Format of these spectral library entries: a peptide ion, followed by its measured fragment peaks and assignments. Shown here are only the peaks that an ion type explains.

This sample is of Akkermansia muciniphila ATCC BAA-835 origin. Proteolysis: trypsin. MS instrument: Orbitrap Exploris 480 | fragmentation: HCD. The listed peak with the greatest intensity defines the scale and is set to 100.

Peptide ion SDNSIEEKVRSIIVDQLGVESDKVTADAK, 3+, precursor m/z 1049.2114
129.102	42	y1-H2O
147.113	23	y1
218.150	75	y2
333.177	15	y3
386.131	25	b4-H2O
404.142	33	b4
404.214	12	y4
499.214	21	b5-H2O
505.262	33	y5
517.226	11	b5
604.331	16	y6
610.315	22	y12++
666.855	14	y13++
679.851	20	b12++
730.882	16	y14++
732.427	22	y7
736.393	32	b13++
785.926	25	b14++
788.397	12	y15++
843.441	66	b15++
847.451	11	y8
907.470	47	b16++
934.485	33	y9
964.013	43	b17++
981.863	21	y27+++
992.528	23	b18++
1002.477	16	b9
1042.063	20	b19++
1043.216	30	precursor-H2O+++
1043.547	87	precursor-NH3+++
1063.531	54	y10
1106.583	14	b20++
1162.601	21	y11
1207.615	14	b22++
1219.618	100	y12
1250.693	11	y23++
1315.214	19	y24++
1332.698	25	y13
1358.696	10	b12
1460.760	12	y14
1464.754	35	b27++
1575.797	12	y15
1685.874	11	b15
Estimated confidence: secure

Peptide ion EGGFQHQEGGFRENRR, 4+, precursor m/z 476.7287
101.071	12	imm. Q
102.055	16	a1
110.071	26	imm. H
120.081	100	imm. F
169.061	28	b2-H2O
175.119	31	y1
223.135	21	y3++
266.126	6	internal QH
331.178	22	y8+++
415.958	10	y13++++
430.212	12	y14++++
430.464	10	y14++++ isotope
444.467	8	y15++++
444.718	8	y15++++ isotope
462.564	66	y11+++
472.225	38	precursor-H2O++++
472.476	50	precursor-NH3++++
487.755	11	y8-NH3++
496.262	29	y8++
552.273	12	y9-NH3++
554.269	10	y13+++
560.785	22	y9++
573.282	15	y14+++
573.615	22	y14+++ isotope
592.287	17	y15+++
615.803	12	y10-H2O++
616.304	23	y10-NH3++
624.813	37	y10++
638.266	6	b6-H2O
684.830	8	y11-NH3++
693.345	16	y11++
757.374	7	y12++
Estimated confidence: secure

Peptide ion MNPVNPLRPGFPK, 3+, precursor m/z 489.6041
104.053	90	imm. M
120.081	38	imm. F
129.102	50	y1-H2O
130.086	10	y1-NH3
147.113	21	y1
155.081	14	internal PG
169.134	59	internal PV-CO
197.128	38	internal PV
229.064	25	b2-NH3
244.165	34	y2
246.091	32	b2
311.172	33	internal NPV
407.909	32	y11+++
456.278	35	y8++
504.786	11	y9-NH3++
513.298	54	y9++
545.308	17	y5
562.832	22	y10++
611.359	100	y11++
668.382	16	y12++
911.548	73	y8
1025.590	69	y9
1124.658	13	y10
Estimated confidence: secure